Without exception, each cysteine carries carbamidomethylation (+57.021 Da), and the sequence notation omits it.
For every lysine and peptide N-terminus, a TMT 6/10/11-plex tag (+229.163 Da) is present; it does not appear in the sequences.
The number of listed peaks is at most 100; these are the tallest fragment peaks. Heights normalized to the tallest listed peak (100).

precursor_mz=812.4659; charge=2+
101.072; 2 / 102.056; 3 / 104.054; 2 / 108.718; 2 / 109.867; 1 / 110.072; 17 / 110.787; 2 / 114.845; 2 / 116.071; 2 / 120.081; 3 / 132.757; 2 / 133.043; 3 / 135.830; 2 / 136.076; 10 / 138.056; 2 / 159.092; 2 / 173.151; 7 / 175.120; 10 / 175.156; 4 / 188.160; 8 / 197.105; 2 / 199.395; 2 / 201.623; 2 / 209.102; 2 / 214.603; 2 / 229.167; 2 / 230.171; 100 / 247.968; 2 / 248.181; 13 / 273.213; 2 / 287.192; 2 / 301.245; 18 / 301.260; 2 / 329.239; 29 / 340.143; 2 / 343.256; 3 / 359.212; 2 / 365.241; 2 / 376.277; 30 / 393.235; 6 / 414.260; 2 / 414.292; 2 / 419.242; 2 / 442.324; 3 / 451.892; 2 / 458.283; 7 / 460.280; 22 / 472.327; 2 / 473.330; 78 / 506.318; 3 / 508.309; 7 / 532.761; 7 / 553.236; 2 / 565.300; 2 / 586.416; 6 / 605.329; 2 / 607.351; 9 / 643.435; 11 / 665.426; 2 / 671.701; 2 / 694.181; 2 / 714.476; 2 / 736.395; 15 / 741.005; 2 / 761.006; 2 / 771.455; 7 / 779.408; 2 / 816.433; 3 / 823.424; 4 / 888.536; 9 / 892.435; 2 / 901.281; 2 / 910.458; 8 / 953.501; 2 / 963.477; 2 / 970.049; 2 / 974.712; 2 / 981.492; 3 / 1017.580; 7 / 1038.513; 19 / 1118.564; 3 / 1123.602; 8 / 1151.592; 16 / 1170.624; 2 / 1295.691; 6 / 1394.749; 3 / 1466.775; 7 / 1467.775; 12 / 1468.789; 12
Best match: VMFESSAGLPK (0.99)
Calculated monoisotopic mass: 1622.9108 Da; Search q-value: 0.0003; Taxon: Oreochromis niloticus; Precursor neutral mass: 1622.917 Da
Annotated peaks:
* 230.171 = whole tag
* 473.330 = y2
* 376.277 = y1
* 329.239 = b1
* 460.280 = b2
* 1038.513 = b8
* 301.245 = a1
* 1151.592 = b9
* 736.395 = b4
* 643.435 = y4
* 607.351 = b3
* 888.536 = y7
* 1123.602 = a9
* 910.458 = b6
* 1017.580 = y8
* 586.416 = y3
* 1295.691 = y10
* 823.424 = b5
* 981.492 = b7
* 120.081 = Imm-F
* 102.056 = Imm-E
* 714.476 = y5
* 104.054 = Imm-M
* 963.477 = b7-H2O
* 953.501 = a7

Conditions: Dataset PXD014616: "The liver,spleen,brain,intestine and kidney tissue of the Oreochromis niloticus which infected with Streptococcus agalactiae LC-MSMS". Sample organism: Oreochromis niloticus niloticus. Sample conditions: fraction: 5. The peptides come from proteins digested with trypsin. Tandem mass spectra were obtained on Q Exactive by means of HCD fragmentation.